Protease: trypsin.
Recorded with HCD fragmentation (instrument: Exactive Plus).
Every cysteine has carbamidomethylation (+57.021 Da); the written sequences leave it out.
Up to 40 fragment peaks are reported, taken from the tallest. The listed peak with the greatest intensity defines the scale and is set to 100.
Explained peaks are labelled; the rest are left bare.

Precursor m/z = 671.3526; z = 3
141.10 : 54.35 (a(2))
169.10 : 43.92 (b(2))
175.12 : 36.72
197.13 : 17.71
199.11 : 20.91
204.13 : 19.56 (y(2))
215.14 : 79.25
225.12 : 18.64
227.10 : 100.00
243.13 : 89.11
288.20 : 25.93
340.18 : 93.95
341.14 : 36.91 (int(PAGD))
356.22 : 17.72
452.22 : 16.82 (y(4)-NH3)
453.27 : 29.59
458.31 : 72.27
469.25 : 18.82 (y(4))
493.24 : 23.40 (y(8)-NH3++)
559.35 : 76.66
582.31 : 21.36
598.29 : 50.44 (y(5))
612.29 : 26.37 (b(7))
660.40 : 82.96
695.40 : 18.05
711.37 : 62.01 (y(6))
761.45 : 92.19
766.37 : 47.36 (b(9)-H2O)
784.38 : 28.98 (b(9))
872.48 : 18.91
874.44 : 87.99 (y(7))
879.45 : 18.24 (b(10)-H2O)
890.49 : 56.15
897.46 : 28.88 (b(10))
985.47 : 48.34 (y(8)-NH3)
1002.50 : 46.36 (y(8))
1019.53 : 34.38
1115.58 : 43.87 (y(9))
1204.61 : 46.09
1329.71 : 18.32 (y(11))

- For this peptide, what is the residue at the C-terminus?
  Lysine (K).

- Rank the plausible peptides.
  APAGDSLATLLQYLEQHGK - 99%
Another precursor seems to contribute: ELLPEIIGGAEETTTGILR (3+), giving y(1) 175.12, b(2) 243.13, y(2) 288.20, b(3) 356.22, b(4) 453.27, y(4) 458.31, y(5) 559.35, b(5) 582.31, y(6) 660.40, b(6) 695.40, y(7) 761.45, y(8) 890.49, y(9) 1019.53, y(12) 1204.61